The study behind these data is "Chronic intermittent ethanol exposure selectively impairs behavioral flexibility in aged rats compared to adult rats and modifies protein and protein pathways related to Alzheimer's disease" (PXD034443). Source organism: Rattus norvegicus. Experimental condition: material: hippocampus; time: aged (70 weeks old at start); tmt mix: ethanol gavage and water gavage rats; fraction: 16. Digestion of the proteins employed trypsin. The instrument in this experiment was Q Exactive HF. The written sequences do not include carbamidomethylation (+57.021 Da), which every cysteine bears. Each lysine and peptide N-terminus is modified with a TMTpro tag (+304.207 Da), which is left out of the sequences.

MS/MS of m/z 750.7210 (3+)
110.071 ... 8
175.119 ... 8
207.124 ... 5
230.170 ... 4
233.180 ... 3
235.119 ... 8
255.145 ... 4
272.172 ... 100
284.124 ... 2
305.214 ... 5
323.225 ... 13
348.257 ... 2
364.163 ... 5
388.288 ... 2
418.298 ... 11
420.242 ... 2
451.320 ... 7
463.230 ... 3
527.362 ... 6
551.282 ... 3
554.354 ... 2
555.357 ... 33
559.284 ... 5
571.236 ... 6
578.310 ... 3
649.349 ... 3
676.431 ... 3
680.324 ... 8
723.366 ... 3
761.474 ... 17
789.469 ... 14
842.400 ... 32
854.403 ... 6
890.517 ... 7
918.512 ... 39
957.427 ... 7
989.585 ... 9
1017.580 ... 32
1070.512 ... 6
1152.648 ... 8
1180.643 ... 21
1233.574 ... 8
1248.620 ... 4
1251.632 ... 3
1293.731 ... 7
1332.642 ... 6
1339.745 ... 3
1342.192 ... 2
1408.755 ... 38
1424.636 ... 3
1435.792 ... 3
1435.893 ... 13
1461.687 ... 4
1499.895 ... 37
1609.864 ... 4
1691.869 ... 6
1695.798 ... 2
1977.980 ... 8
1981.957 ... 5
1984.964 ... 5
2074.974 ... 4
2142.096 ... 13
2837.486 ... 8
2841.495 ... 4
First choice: LHPHEVYLDPADATDPR [secure]
PTMs: only the fixed ones | Chemical formula: C94[13C]7H153N25[15N]2O31 | Calculated monoisotopic mass: 2249.1401 Da | Precursor mass error: +0.5 ppm | Matched intensity: 72% | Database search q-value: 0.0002 | Observed mass: 2249.141 Da | Residues the ladder does not order: P3-H4, P10-D12, A13-D15
Marked peaks:
m/z 110.071: imm(H)
m/z 175.119: y1+
m/z 207.124: HP-CO internal
m/z 235.119: HP internal
m/z 255.145: y2-NH3+
m/z 272.172: y2+
m/z 284.124: DPA internal
m/z 305.214: whole tag
m/z 364.163: PHE internal
m/z 418.298: b1+
m/z 463.230: PHEV internal
m/z 527.362: a2+
m/z 555.357: b2+
m/z 559.284: y5+
m/z 571.236: PADATD internal
m/z 761.474: a4+
m/z 789.469: b4+
m/z 842.400: y8+
m/z 890.517: a5+
m/z 918.512: b5+
m/z 957.427: y9+
m/z 989.585: a6+
m/z 1017.580: b6+
m/z 1070.512: y10+
m/z 1152.648: a7+
m/z 1180.643: b7+
m/z 1233.574: y11+
m/z 1293.731: b8+
m/z 1332.642: y12+
m/z 1408.755: b9+
m/z 1461.687: y13+
m/z 1691.869: b12+
m/z 1695.798: y15+